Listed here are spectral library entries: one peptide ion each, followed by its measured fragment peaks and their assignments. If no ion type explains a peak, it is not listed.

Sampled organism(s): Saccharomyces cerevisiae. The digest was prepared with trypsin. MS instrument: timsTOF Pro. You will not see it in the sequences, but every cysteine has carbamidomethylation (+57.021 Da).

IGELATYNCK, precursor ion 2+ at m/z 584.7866
(275.082,4) (int. NC), (300.153,24) (b3), (307.144,11) (y2), (343.154,3) (y5(2+)), (371.194,6) (int. GELA), (385.244,12) (a4), (404.164,9) (y3-NH3), (413.238,7) (b4)
(415.222,3) (int. ELAT), (421.185,23) (y3), (426.207,2) (y7-H2O(2+)), (456.281,2) (a5), (484.276,13) (b5), (499.734,2) (y8(2+)), (519.240,2) (y9-H2O(2+)), (519.736,3) (y9-NH3(2+))
(667.283,4) (y5-H2O), (685.294,73) (y5), (738.314,11) (y6-H2O), (756.332,100) (y6), (852.409,3) (y7-NH3), (869.415,35) (y7), (998.464,13) (y8), (1022.468,4) (b9)
(1055.482,42) (y9)
Match probability: 99%

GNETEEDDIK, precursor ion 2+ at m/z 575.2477
(260.195,8) (y2), (375.228,12) (y3), (384.149,6) (b4-H2O), (490.253,14) (y4), (619.292,28) (y5), (748.334,74) (y6), (849.391,100) (y7), (978.429,23) (y8)
Match probability: 99%